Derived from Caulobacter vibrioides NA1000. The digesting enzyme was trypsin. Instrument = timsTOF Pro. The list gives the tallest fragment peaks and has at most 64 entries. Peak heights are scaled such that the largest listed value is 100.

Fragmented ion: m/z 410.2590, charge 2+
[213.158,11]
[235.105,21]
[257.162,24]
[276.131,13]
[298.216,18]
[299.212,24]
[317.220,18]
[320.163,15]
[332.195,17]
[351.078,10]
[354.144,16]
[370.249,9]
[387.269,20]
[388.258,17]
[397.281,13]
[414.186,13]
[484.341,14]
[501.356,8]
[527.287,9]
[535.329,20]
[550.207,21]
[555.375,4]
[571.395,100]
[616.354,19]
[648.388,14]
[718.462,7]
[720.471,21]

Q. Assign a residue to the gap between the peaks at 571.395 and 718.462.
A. Delta = 147.067; match: phenylalanine (F) (residue mass 147.068).

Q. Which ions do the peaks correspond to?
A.
- y3, 387.269
- y5, 571.395
- y6, 718.462
- b3, 320.163
- y2-NH3, 257.162
- y3-NH3, 370.249
- int. FAL, 332.195
- int. ALLV, 397.281

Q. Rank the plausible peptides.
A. TFALLVR
Probability correct: 0.95

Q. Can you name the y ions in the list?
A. y3, y5 and y6.

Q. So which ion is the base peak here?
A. m/z 571.395: y5, the last 5 residues (ALLVR), charge 1+.

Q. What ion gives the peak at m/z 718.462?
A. m/z 718.462, ion y6, the last 6 residues (FALLVR), charge 1+.